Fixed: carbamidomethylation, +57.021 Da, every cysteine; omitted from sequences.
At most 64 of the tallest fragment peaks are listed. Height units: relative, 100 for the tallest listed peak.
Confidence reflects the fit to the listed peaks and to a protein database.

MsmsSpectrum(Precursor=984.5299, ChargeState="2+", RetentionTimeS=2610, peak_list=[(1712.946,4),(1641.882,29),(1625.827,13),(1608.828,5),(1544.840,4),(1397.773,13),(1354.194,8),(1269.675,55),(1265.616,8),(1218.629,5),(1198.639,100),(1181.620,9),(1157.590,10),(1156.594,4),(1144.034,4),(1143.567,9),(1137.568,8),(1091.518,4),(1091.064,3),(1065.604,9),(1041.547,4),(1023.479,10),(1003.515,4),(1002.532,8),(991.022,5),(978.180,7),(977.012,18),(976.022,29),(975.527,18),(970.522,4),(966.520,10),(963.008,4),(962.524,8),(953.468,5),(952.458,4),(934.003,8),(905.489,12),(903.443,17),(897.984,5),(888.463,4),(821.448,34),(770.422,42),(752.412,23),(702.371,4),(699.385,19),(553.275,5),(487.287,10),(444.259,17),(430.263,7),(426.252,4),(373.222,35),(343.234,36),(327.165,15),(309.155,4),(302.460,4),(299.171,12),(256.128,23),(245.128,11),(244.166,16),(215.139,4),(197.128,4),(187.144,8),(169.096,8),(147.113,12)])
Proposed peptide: TGPAPFKAPVVSNNTGSPVK (high)
Modified residues: none
Elemental formula: C88H142N24O27
Calculated mass: 1967.0476 Da
Precursor error: -1.2 ppm
Share of listed intensity explained: 77%
Bond coverage: 15 of 19
Matched peaks: y1 at 147.11, internal-PA at 169.10, internal-PV at 197.13, internal-PF at 245.13, b3 at 256.13, a4 at 299.17, b4-H2O at 309.16, b4 at 327.17, y3 at 343.23, internal-PFK at 373.22, y4 at 430.26, internal-APFK at 444.26, y5 at 487.29, b6-H2O at 553.28, b7 at 699.39, y7 at 702.37, b8-H2O at 752.41, b8 at 770.42, y16^2 at 821.45, y9 at 903.44, y18^2 at 905.49, y19^2 at 934.00, precursor-H2O^2 at 975.53, precursor-NH3^2 at 976.02, y10 at 1002.53, b11 at 1065.60, y12-NH3 at 1181.62, y12 at 1198.64, y13 at 1269.68, y14 at 1397.77, y15 at 1544.84, b17 at 1625.83, y16 at 1641.88, y17 at 1712.95

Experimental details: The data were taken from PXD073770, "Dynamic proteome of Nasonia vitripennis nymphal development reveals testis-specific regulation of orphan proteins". Species of origin: Nasonia vitripennis. The protease used was trypsin. Instrument used: Q Exactive HF.